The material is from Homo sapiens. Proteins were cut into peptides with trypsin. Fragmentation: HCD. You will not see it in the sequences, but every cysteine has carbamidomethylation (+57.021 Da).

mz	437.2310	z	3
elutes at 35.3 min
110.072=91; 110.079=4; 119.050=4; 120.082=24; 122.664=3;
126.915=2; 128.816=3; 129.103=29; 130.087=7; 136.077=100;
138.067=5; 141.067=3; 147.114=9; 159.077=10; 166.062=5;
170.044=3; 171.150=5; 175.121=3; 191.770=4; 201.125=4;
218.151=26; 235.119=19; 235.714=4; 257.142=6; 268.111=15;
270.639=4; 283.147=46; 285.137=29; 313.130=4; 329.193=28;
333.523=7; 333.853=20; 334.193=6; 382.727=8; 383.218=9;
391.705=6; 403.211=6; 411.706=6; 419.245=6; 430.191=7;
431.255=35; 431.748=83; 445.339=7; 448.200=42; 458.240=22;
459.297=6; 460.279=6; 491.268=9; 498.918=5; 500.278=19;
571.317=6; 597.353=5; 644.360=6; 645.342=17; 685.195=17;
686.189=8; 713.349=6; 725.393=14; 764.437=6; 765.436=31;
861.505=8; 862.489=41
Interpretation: YFHPPAHLQ(deam)AK
ID confidence: 0.99
Elemental formula: C63H88N16O15
Monoisotopic mass: 1308.6615 Da
Error: +7.4 ppm
Measured neutral mass: 1308.671 Da
Residues the ladder does not order: Y1-F2, P5-A6, L8-Q9
Peaks accounted for: y1 = 147.114; y2 = 218.151; y4 = 460.279; y7 = 765.436; y7++ = 383.218; y8 = 862.489; y8++ = 431.748; y9++ = 500.278; y9+++ = 333.853; b3 = 448.200; b6 = 713.349; y1-H2O = 129.103; y1-NH3 = 130.087; y2-NH3 = 201.125; b3-H2O = 430.191; a2 = 283.147; internal HP = 235.119; internal FH-CO = 257.142; internal FH = 285.137; internal HPPA = 403.211; internal PAHL = 419.245; internal PPAHLQ(deam) = 645.342; imm(H) = 110.072; imm(F) = 120.082; imm(Y) = 136.077